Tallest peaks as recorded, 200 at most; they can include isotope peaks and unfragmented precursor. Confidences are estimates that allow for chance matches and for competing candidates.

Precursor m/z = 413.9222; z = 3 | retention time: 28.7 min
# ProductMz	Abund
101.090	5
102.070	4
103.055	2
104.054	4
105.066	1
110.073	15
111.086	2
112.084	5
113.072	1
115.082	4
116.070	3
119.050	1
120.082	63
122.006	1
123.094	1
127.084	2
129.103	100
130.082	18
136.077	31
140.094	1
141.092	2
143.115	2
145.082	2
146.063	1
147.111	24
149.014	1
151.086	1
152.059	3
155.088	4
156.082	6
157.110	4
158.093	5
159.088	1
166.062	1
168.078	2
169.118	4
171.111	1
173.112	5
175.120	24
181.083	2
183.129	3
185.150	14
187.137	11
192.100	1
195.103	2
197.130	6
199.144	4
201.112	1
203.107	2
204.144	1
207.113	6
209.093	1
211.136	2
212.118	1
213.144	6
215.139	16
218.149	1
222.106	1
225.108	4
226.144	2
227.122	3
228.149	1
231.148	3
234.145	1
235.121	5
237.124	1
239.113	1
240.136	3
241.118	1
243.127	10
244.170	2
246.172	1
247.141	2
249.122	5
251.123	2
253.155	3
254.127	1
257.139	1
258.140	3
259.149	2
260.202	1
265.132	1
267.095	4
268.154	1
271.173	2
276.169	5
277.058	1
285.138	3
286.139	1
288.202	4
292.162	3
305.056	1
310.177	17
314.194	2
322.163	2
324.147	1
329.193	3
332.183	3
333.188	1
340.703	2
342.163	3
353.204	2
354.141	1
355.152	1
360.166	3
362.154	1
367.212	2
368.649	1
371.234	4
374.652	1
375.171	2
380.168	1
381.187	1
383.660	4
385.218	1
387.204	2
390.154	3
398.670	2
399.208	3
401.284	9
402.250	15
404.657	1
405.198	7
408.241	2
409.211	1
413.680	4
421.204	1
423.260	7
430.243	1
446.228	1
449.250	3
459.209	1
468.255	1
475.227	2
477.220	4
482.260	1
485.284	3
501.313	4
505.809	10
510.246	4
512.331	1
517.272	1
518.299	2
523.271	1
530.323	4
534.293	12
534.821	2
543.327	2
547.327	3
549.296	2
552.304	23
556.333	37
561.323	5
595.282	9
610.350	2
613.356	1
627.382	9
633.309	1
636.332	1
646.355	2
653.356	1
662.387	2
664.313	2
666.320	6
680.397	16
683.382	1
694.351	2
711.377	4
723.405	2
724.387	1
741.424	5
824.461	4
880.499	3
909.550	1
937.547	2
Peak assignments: 157.110 y1-H2O; 158.093 y1-NH3; 175.120 y1; 271.173 y2-NH3; 288.202 y2; 314.194 y5 2+; 401.284 y3; 408.241 precursor-NH3 3+; 505.809 y8 2+; 530.323 y4; 547.327 y9-H2O 2+; 556.333 y9 2+; 610.350 y5-NH3; 627.382 y5; 723.405 y6-H2O; 724.387 y6-NH3; 741.424 y6; 880.499 y7-NH3
Proposed peptide: KTLRNPELIR
Reliability: low, 50%
Competing matches: KTIRNPELIR, low, 50%
The sequence fits with Ile and with Leu.
Likely interfering peptide: QGVLTPGR [z=2] - 329.193 y3; 430.243 y4; 543.327 y5; 653.356 b7

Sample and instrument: The biological source of the sample is Solanum tuberosum. Sample conditions: material: tuber tissue. enzyme=trypsin. Recorded on Q Exactive.